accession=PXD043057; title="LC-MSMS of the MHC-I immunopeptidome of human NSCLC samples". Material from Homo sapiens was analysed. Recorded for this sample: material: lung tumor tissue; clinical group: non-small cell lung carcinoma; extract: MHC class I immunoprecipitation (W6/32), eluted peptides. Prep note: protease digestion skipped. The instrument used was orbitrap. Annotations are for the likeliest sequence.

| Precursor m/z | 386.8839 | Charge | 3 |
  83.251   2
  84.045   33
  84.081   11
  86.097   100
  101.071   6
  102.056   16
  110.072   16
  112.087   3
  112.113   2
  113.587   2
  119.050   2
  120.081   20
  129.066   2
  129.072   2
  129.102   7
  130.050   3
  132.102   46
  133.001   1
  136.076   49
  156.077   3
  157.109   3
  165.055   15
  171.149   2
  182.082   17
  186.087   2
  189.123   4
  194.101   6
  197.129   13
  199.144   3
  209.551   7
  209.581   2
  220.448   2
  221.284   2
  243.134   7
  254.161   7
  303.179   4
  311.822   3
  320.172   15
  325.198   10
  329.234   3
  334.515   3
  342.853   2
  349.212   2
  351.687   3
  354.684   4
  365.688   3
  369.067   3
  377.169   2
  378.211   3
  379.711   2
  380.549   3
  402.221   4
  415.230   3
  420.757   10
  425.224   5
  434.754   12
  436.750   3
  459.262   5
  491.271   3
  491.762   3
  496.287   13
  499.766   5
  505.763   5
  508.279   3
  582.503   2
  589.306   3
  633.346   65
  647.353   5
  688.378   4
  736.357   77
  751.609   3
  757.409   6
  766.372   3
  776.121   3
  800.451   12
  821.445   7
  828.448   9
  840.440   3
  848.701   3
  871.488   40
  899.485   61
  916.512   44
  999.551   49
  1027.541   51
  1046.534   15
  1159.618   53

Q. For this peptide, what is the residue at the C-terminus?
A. That is leucine or isoleucine (L/I).

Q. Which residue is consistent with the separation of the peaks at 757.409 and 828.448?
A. The two peaks differ by 71.039; this matches alanine (A), residue mass 71.037.

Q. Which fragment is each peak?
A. y1 +L 132.102, b2 +RP 254.161, b3 +A 325.198, b6 +EFR 757.409, b7 +A 828.448, b8 +A 899.485, b9 +Q 1027.541, y2-17 243.134, y6-17 688.378, b9-17^2 505.763, a7 800.451, a8 871.488, a9 999.551, immonium E-18 84.045, immonium L/I 86.097, immonium Q 101.071, immonium E 102.056, immonium R-17 112.087, immonium F 120.081

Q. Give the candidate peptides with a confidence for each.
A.
  RPAEFRAAQL | 0.98

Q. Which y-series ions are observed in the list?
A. y1.

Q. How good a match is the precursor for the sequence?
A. The calculated m/z comes out at 386.8841, for an error of -0.6 ppm.